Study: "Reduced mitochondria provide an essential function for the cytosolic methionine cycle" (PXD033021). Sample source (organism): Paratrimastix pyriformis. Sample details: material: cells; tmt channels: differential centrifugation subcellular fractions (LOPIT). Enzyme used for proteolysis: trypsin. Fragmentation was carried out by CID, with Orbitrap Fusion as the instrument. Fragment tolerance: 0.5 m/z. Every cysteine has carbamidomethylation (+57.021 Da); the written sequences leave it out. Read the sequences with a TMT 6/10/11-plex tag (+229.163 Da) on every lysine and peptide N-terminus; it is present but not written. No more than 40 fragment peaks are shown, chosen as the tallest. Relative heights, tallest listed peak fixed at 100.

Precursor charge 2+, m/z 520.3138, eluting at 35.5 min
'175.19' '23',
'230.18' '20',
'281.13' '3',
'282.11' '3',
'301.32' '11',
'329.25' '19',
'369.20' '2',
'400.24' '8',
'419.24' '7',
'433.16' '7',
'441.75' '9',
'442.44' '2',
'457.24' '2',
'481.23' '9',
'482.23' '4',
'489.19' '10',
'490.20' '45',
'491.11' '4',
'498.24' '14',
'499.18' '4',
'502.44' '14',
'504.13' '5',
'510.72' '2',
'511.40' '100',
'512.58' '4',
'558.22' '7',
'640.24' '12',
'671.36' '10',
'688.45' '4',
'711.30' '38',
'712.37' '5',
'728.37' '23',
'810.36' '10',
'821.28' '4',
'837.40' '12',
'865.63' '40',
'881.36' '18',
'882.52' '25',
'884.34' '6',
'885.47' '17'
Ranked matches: {"VAGTIGHR": "99%"}
Modified residues: only the fixed ones
Molecular formula: C42[13C]4H79N14[15N]O12
Bond coverage: 7 of 7
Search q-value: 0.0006
Source protein: Tenascin (PAPYR_951, A0ABQ8UT77)
Position in protein: 2056-2063
Observed mass: 1038.613 Da
Residues whose order the peaks leave open: none
Assigned peaks: 175.19 y1; 369.20 y3; 640.24 y6; 711.30 y7; 329.25 b1; 400.24 b2; 457.24 b3; 558.22 b4; 671.36 b5; 728.37 b6; 865.63 b7; 433.16 b7^2; 301.32 a1; 511.40 parent-18^2; 712.37 y7 isotope